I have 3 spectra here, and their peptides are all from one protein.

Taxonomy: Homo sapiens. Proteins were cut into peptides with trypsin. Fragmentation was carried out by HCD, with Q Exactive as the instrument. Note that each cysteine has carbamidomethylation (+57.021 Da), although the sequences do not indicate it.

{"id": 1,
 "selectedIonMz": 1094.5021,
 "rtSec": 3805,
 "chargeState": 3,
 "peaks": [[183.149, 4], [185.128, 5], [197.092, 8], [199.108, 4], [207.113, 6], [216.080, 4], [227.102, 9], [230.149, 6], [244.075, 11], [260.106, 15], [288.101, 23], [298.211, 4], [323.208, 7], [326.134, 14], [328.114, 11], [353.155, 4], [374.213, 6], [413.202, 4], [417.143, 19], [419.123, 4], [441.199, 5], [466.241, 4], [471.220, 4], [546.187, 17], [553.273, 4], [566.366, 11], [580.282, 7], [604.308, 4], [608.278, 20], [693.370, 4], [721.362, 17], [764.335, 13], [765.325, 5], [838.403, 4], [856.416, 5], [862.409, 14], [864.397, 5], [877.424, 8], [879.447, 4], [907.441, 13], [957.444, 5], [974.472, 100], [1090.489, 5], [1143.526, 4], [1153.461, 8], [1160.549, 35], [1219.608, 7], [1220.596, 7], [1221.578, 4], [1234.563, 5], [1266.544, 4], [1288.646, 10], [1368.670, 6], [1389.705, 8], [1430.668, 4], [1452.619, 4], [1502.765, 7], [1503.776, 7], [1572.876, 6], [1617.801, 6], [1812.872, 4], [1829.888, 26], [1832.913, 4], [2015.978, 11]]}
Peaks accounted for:
  199.108 internal-EP-CO
  227.102 internal-EP
  230.149 internal-TK
  260.106 a(2)
  288.101 b(2)
  328.114 internal-PDD
  353.155 internal-SGAH
  374.213 y(3)
  417.143 b(3)
  419.123 internal-CEE
  441.199 internal-PDDI
  471.220 internal-PASSGA
  546.187 b(4)
  604.308 y(5)
  764.335 y(6)
  877.424 y(7)
  957.444 y(8)-NH3
  974.472 y(8)
  1143.526 y(9)-NH3
  1153.461 b(11)
  1160.549 y(9)
  1266.544 b(12)
  1288.646 y(10)
  1368.670 y(24)(2+)
  1389.705 y(11)
  1452.619 b(13)
  1502.765 y(12)
  1503.776 y(12) isotope
  1617.801 y(13)
  1812.872 y(15)-NH3
  1829.888 y(15)
  2015.978 y(16)
Top candidate: (+26.02)-TCEEPASSGAHIWPDDITKWPICTEQAR, high, 90%

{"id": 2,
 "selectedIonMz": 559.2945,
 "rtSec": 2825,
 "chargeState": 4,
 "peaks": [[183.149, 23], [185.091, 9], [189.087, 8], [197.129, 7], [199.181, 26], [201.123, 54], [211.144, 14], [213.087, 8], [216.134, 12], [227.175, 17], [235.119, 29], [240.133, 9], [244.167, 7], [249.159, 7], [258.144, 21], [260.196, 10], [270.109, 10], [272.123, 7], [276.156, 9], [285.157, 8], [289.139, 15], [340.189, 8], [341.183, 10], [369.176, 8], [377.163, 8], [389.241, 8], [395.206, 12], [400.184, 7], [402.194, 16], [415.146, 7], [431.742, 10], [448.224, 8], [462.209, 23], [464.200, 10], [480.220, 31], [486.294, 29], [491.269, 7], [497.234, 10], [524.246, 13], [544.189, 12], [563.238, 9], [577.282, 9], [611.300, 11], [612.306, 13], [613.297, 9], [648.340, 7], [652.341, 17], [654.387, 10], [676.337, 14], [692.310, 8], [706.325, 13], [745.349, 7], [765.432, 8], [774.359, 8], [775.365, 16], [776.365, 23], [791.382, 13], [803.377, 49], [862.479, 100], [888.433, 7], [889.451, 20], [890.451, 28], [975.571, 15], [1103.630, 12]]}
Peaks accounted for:
  235.119 b(2)
  270.109 internal-PDG
  272.123 internal-DGV
  285.157 internal-GVQ
  289.139 b(6)(2+)
  369.176 internal-PDGV
  395.206 y(3)
  400.184 internal-DGVQ
  431.742 y(7)(2+)
  462.209 b(5)-H2O
  480.220 b(5)
  491.269 y(13)(3+)
  497.234 internal-PDGVQ
  524.246 y(4)
  577.282 b(6)
  652.341 y(5)
  676.337 b(7)
  745.349 b(8)-H2O
  765.432 y(6)
  862.479 y(7)
  975.571 y(8)
  1103.630 y(9)
Top candidate: PHSASPVSPDGVQIPLKEYGR, very high, 99%

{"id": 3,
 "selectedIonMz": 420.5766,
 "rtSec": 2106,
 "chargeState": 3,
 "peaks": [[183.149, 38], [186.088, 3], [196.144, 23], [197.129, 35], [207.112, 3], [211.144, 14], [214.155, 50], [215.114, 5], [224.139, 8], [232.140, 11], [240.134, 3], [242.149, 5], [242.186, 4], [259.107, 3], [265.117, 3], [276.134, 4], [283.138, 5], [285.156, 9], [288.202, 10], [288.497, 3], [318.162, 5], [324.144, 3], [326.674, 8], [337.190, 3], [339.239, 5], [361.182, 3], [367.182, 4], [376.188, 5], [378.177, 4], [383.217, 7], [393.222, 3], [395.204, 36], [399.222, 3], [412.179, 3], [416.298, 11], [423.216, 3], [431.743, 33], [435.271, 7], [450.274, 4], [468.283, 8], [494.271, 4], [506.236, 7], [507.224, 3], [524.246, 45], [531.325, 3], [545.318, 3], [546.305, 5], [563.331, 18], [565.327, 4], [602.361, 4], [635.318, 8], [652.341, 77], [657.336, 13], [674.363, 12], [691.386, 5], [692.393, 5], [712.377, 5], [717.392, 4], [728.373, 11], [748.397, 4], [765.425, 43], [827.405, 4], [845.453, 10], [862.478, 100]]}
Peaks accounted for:
  183.149 internal-IP-CO
  211.144 internal-IP
  214.155 internal-QI-CO
  215.114 y(2)-NH3
  232.140 y(2)
  242.149 internal-QI
  242.186 internal-LK
  285.156 b(3)
  318.162 y(5)-NH3(2+)
  326.674 y(5)(2+)
  339.239 internal-PLK
  378.177 y(3)-NH3
  383.217 y(6)(2+)
  395.204 y(3)
  431.743 y(7)(2+)
  468.283 internal-PLKE
  506.236 y(4)-H2O
  507.224 y(4)-NH3
  524.246 y(4)
  635.318 y(5)-NH3
  652.341 y(5)
  748.397 y(6)-NH3
  765.425 y(6)
  845.453 y(7)-NH3
  862.478 y(7)
Top candidate: GVQIPLKEYGR, very high, 99%

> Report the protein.
Inactive rhomboid protein 2 (RHBDF2, Q6PJF5).

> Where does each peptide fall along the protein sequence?
PHSASPVSPDGVQIPLKEYGR (321-341), GVQIPLKEYGR (331-341), TCEEPASSGAHIWPDDITKWPICTEQAR (555-582).

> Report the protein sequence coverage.
They account for 49 of the protein's 856 residues (6%).